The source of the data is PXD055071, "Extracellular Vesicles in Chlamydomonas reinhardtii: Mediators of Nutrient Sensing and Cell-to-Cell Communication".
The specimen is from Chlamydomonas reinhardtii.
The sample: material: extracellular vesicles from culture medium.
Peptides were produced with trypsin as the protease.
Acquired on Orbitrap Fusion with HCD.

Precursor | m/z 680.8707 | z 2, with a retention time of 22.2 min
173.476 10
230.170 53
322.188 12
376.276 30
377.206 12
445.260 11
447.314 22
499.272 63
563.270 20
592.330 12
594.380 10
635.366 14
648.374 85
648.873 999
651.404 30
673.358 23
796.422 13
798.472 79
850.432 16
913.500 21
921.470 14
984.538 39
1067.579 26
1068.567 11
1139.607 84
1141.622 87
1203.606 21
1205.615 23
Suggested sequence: (tmt)-M(ox)ADFGFAK(tmt)
Posterior probability: 0.90
Chemical formula: C57[13C]8H99N11[15N]2O16S; Calculated monoisotopic mass: 1359.7263 Da; Error: +0.4 ppm; Share of listed intensity explained: 77%; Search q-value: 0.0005; Species: Chlamydomonas reinhardtii; Observed mass: 1359.727 Da; Order not shown by the fragments: none
Interpreted peaks: 376.276: y1 | 447.314: y2 | 594.380: y3 | 651.404: y4 | 798.472: y5 | 913.500: y6 | 984.538: y7 | 377.206: b1 | 563.270: b3 | 499.272: b3-CH4SO | 850.432: b6-CH4SO | 921.470: b7-CH4SO | 648.873: p-CH4SO²⁺ | 230.170: intact tag